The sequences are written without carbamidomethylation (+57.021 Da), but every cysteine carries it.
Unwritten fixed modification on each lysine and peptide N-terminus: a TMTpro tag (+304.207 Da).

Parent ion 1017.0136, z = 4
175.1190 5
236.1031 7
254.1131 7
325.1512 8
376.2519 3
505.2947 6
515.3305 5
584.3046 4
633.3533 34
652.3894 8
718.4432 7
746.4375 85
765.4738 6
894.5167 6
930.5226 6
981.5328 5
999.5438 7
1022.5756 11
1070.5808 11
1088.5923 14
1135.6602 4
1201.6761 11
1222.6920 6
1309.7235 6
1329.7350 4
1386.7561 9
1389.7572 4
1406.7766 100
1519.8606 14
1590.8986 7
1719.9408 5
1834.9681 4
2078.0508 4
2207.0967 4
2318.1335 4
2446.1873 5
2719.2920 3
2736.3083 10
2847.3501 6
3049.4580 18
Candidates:
1) AEQLPSSALQGSEQQEDQDEALPSSIQELHQLVR (secure)
PTMs: only the fixed ones
Theoretical neutral mass: 4064.0259 Da
Error: -0.1 ppm
Cleavages seen: 25 of 33
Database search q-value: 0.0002
Source protein: Rab GTPase-binding effector protein 2 (Rabep2, Q62835)
Species: Rattus norvegicus
Measured neutral mass: 4064.025 Da
Order not shown by the fragments: P5-S6, S7-A8, S12-Q15, D17-Q18, Q31-V33
Ion assignments: 175.1190 y1 +R, 515.3305 y4 +QLV, 652.3894 y5 +H, 765.4738 y6 +L, 894.5167 y7 +E, 1022.5756 y8 +Q, 1135.6602 y9 +I, 1222.6920 y10 +S, 1309.7235 y11 +S, 1406.7766 y12 +P, 1519.8606 y13 +L, 1590.8986 y14 +A, 1719.9408 y15 +E, 1834.9681 y16 +D, 2078.0508 y18 +DQ, 2207.0967 y19 +E, 2736.3083 y24, 376.2519 b1 +A, 505.2947 b2 +E, 633.3533 b3 +Q, 746.4375 b4 +L, 930.5226 b6 +PS, 1088.5923 b8 +SA, 1201.6761 b9 +L, 1329.7350 b10 +Q, 1386.7561 b11 +G, 1389.7572 y12-17, 2318.1335 y20-17, 2446.1873 y21-17, 2719.2920 y24-17, 2847.3501 y25-17, 999.5438 b7-18, 1070.5808 b8-18, 718.4432 a4, 584.3046 internal PSSALQ

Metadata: organism=Rattus norvegicus. The proteins were cleaved with trypsin. The instrument was Q Exactive HF.